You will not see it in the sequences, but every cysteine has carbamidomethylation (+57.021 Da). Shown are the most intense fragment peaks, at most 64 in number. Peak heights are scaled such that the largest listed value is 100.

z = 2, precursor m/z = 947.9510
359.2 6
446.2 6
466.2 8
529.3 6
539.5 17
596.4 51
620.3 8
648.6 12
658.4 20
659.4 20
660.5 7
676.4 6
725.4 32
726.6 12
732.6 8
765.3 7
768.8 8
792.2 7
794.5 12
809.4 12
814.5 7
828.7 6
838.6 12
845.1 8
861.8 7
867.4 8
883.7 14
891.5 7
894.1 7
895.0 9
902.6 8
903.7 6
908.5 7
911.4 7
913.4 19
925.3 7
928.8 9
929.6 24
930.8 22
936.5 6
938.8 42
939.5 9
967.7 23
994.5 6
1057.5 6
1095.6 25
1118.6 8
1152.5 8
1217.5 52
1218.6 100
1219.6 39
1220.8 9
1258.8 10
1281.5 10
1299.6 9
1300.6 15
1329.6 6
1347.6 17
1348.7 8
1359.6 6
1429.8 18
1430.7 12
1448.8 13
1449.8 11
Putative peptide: YGSSAGNYQEIEGPPVAR
ID confidence: firm, 99%
Other candidates: nothing close
Chemical formula: C82H123N23O29
Calculated mass: 1893.8857 Da
Mass error: +0.9 ppm
Matched intensity: 35%
Cleavages seen: 9 of 17
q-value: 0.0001
Annotation:
b5 466.2
y5 539.5
y6 596.4
b7-NH3 620.3
y7 725.4
y7 isotope 726.6
y15^2 794.5
y8 838.6
b9-NH3 911.4
parent-H2O^2 938.8
y9 967.7
b10 1057.5
y10 1095.6
b11-H2O 1152.5
y11 1258.8
b12-H2O 1281.5
b12 1299.6
y13 1429.8
y13 isotope 1430.7

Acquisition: Sample from Eubacterium limosum. Enzyme used for proteolysis: trypsin. Instrument: Orbitrap Fusion. The fragment scans are low resolution (about ±0.5 m/z).